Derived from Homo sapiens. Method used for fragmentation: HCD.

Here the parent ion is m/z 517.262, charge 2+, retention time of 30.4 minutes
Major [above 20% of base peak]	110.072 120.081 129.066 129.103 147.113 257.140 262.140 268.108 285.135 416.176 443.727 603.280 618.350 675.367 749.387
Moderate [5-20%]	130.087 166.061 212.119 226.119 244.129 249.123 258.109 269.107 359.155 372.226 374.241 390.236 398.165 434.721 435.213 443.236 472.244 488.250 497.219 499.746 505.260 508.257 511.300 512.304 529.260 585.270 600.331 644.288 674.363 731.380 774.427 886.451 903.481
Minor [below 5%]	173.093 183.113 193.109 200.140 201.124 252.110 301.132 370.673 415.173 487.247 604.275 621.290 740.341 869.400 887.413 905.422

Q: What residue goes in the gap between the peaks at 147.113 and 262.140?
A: The two peaks differ by 115.027; this matches aspartate (D), residue mass 115.027.

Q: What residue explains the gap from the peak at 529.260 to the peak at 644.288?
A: The separation is 115.028, consistent with aspartate (D) at residue mass 115.027.

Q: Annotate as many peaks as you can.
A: 147.113 is y1 +K, 262.140 is y2 +D, 390.236 is y3 +K, 505.260 is y4 +D, 618.350 is y5 +L, 749.387 is y6 +M, 886.451 is y7 +H, 443.727 is y7^2, 285.135 is b2 +FH, 416.176 is b3 +M, 529.260 is b4 +L, 644.288 is b5 +D, 887.413 is b7 +KD, 129.103 is y1-H2O, 130.087 is y1-NH3, 244.129 is y2-H2O, 372.226 is y3-H2O, 487.247 is y4-H2O, 600.331 is y5-H2O, 731.380 is y6-H2O, 434.721 is y7-H2O^2, 435.213 is y7-NH3^2, 398.165 is b3-H2O, 869.400 is b7-H2O, 257.140 is a2, 508.257 is prec-H2O^2, 269.107 is int(HM), 359.155 is int(DKD), 472.244 is int(LDKD), 497.219 is int(HMLD), 110.072 is Imm-H, 120.081 is Imm-F

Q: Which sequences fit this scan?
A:
- FHMLDKDK: almost certain, 99%

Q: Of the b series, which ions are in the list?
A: b2, b3, b4, b5 and b7.

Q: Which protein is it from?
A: Parvalbumin alpha (PVALB, P20472), residues 48 to 55.